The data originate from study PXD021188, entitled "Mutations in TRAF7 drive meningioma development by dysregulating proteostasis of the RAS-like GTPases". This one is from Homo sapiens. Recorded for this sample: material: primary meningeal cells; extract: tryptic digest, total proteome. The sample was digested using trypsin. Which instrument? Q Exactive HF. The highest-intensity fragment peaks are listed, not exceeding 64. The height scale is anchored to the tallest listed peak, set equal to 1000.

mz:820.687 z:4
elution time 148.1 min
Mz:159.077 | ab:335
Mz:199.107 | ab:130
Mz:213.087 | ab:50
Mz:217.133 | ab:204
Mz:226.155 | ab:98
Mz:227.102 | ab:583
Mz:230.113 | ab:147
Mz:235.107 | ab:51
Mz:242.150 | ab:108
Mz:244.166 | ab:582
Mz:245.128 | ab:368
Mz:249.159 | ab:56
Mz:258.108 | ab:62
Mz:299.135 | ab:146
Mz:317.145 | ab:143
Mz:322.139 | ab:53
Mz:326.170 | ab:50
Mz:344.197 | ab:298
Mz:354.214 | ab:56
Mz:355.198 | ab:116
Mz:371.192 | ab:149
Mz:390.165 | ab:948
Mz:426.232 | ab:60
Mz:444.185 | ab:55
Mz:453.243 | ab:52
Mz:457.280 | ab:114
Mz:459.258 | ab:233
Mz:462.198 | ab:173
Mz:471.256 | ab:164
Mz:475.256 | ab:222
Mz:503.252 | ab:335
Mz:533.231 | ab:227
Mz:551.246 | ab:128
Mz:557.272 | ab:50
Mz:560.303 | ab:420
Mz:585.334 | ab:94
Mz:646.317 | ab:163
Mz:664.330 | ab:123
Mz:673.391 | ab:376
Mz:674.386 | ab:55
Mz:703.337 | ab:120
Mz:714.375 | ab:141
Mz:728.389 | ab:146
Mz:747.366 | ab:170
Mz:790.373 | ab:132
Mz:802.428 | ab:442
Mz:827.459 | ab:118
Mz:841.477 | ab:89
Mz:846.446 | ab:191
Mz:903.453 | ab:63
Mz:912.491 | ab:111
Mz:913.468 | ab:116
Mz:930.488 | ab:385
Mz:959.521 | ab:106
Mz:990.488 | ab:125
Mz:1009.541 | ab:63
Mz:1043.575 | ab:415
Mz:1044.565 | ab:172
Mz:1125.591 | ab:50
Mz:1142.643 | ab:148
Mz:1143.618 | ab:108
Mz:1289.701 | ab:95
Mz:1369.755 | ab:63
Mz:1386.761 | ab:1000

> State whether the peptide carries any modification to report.
None.

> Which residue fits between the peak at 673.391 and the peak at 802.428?
The match is glutamate (E): gap 129.037, residue mass 129.043.

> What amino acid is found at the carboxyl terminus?
K = lysine.

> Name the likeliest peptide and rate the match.
SAASYALGSISVGNLPEYLPFVLQEITSQPK (confidence 0.99)

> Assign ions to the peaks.
159.077 is b2; 199.107 is PE-CO internal; 217.133 is PF-CO internal; 226.155 is y2-H2O; 227.102 is PE internal; 230.113 is b3; 235.107 is YA internal; 242.150 is LQ internal; 244.166 is y2; 245.128 is PF internal; 258.108 is QE internal; 299.135 is b4-H2O; 317.145 is b4; 322.139 is ASY internal; 344.197 is PFV internal; 354.214 is y3-H2O; 355.198 is y3-NH3; 371.192 is LQE internal; 390.165 is PEY internal; 457.280 is LPFV internal; 459.258 is y4; 462.198 is b5-H2O; 503.252 is LPEY internal; 533.231 is b6-H2O; 551.246 is b6; 560.303 is y5; 646.317 is b7-H2O; 664.330 is b7; 673.391 is y6; 703.337 is b8-H2O; 747.366 is PEYLPF internal; 790.373 is b9-H2O; 802.428 is y7; 903.453 is b10-H2O; 913.468 is y8-NH3; 930.488 is y8; 990.488 is b11-H2O; 1043.575 is y9; 1142.643 is y10; 1289.701 is y11; 1386.761 is y12

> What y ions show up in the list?
y2, y4, y5, y6, y7, y8, y9, y10, y11 and y12.